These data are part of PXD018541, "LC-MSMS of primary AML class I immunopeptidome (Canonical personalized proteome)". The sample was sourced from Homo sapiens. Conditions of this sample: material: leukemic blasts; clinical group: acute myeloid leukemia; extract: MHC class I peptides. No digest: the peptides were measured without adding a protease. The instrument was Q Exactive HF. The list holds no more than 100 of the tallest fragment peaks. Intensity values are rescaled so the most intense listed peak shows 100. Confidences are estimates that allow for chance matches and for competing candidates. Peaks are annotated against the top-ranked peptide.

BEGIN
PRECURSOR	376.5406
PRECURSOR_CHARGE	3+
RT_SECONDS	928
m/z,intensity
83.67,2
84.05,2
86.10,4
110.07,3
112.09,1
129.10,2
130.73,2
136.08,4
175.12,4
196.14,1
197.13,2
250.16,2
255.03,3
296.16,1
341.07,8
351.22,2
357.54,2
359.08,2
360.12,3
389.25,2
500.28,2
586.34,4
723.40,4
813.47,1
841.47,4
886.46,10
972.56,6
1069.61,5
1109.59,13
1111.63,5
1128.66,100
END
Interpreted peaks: 175.12 [y1 +R], 250.16 [y4++ +PAR], 586.34 [y5 +S], 723.40 [y6 +H], 886.46 [y7 +Y], 296.16 [y7+++], 500.28 [y8++ +L], 84.05 [immonium Q-NH3], 86.10 [immonium L/I], 110.07 [immonium H], 112.09 [immonium R-NH3], 136.08 [immonium Y]
Top candidate: QLYHSPARR - 0.99
Modifications: none
Calculated mass: 1126.5996 Da
Bonds covered: 6 of 8
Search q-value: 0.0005
From protein: ELAV-like protein 1 (ELAVL1, Q15717)
Protein positions: 198-206
Species: Homo sapiens
Neutral mass: 1126.600 Da